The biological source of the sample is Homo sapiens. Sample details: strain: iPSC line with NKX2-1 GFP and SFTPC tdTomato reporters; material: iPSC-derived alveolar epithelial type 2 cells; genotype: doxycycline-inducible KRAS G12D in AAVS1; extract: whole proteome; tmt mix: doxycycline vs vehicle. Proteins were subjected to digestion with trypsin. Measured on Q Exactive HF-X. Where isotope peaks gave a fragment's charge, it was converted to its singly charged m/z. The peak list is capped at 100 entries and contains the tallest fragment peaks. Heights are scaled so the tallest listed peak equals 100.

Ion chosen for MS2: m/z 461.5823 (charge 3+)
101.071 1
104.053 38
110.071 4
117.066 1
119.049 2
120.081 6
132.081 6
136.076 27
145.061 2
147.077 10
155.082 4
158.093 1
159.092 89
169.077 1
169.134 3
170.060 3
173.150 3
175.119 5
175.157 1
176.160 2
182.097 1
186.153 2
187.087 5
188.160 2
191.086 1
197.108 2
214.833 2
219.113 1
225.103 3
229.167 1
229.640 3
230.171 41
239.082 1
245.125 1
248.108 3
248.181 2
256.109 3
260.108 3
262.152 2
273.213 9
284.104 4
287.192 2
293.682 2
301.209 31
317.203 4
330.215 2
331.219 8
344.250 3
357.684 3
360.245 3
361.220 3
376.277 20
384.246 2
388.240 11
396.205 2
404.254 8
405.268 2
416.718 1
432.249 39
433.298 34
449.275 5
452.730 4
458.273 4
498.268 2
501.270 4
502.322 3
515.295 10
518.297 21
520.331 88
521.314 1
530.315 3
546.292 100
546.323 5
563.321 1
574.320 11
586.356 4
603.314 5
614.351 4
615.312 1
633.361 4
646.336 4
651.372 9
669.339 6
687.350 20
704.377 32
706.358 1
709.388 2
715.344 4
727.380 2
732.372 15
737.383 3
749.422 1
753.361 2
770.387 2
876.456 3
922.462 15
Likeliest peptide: [TMT6plex]-AMNWMSGK[TMT6plex] (very high)
Modifications: a TMT 6/10/11-plex tag on the N-terminus and a TMT 6/10/11-plex tag on K8
Molecular formula: C55[13C]8H101N13[15N]2O15S2
Bonds covered: 7 of 7
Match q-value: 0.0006
From protein: ATP-dependent 6-phosphofructokinase, muscle type (PFKM, P08237)
Position in protein: 683-690
Organism: Homo sapiens
Measured neutral mass: 1381.725 Da
Assigned peaks:
546.292	b3
159.092	immonium W
520.331	y3
230.171	cleaved tag
432.249	b2
104.053	immonium M
433.298	y2
704.377	a4
301.209	b1
518.297	a3
376.277	y1
732.372	b4
651.372	y4
273.213	a1
404.254	a2
633.361	y4-H2O
715.344	b4-NH3
502.322	y3-H2O
145.061	int(SG)
117.066	int(SG-CO)